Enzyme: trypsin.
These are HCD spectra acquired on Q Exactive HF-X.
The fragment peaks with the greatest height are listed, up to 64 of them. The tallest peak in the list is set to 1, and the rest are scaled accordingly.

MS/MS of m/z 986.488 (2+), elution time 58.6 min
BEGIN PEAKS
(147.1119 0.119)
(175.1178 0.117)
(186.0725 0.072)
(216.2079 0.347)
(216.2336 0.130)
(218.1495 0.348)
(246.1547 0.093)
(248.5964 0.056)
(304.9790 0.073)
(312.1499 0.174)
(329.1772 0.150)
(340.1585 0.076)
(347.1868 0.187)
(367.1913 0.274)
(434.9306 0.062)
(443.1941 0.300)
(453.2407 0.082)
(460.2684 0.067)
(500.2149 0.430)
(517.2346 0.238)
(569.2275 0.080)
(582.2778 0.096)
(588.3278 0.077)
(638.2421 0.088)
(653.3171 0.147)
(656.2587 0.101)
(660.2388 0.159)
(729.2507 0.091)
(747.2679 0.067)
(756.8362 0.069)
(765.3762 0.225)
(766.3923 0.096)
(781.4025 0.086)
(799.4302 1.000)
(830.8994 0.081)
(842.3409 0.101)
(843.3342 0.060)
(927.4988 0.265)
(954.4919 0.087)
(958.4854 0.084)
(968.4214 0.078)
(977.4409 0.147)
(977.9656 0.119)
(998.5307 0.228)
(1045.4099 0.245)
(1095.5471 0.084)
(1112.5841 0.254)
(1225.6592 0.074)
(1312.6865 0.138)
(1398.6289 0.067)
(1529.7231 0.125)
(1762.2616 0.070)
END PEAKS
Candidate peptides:
- [Gln->pyro-Glu]-QSLMGC[Carbamidomethyl]SINAKPNQIEAK (confidence 99%)
Formula: C82H138N24O28S2
Monoisotopic mass: 1970.9554 Da
Explained intensity: 71%
Backbone bonds with an ion: 14 of 17
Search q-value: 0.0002
Neutral mass: 1970.961 Da
Order not shown by the fragments: Q1-L3, P12-N13
Fragment assignments: 147.1119 y1, 218.1495 y2, 347.1868 y3, 460.2684 y4, 588.3278 y5, 799.4302 y7, 927.4988 y8, 998.5307 y9, 1112.5841 y10, 1225.6592 y11, 1312.6865 y12, 1529.7231 y14, 765.3762 y14++, 830.8994 y15++, 312.1499 b3, 443.1941 b4, 500.2149 b5, 660.2388 b6, 747.2679 b7, 1045.4099 b10, 756.8362 b14++, 329.1772 y3-H2O, 781.4025 y7-H2O, 1095.5471 y10-NH3, 729.2507 b7-H2O, 842.3409 b8-H2O, 843.3342 b8-NH3, 977.9656 p-NH3++, 340.1585 int PNQ, 453.2407 int PNQI, 582.2778 int PNQIE, 653.3171 int PNQIEA